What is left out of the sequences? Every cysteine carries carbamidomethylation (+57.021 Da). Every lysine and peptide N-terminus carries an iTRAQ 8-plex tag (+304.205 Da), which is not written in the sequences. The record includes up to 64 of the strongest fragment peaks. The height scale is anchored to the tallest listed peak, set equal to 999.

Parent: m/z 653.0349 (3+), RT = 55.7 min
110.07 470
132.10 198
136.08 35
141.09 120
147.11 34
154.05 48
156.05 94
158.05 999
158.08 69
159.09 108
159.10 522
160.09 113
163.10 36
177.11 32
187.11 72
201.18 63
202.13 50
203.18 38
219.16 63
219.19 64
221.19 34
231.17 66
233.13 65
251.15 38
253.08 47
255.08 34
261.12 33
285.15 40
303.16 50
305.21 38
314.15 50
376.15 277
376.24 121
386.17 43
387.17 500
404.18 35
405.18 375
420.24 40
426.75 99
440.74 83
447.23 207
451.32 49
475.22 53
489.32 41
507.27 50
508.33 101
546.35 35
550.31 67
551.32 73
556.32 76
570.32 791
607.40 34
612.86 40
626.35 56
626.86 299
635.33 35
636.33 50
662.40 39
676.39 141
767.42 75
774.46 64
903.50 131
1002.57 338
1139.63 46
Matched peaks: 132.10: y1+; 231.17: y2+; 489.32: b2+; 546.35: b3+; 774.46: b5+; 903.50: b6+; 1002.57: b7+; 1139.63: b8+; 570.32: b8++; 626.86: b9++; 676.39: b10++; 376.15: PYD internal; 475.22: VPYD internal; 110.07: immonium H; 136.08: immonium Y; 305.21: intact tag
Proposed peptide: ALGLDEVHLVPYDVL
How sure: 0.99
Lower-ranked matches: nothing close
PTMs: only the fixed ones
Formula: C84[13C]7H145N20[15N]O26
Calculated monoisotopic mass: 1956.0875 Da
Precursor error: -2.4 ppm
Bond coverage: 10 of 14
From protein: Aminopeptidase NAALADL1 (C7M84_003070, A0A423TP75)
Protein positions: 83-97
Measured neutral mass: 1956.083 Da
Cleavage: one end was not made by the enzyme
Order taken from the database: A1-L2, L4-D5, P11-D13

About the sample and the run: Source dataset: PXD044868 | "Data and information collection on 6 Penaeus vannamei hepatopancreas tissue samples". The sample analysed here came from Penaeus vannamei. Experimental condition: material: hepatopancreas; treatment: white spot syndrome virus infection; time: 12 h post infection. Peptides were generated by digestion with trypsin. Instrument = Q Exactive HF.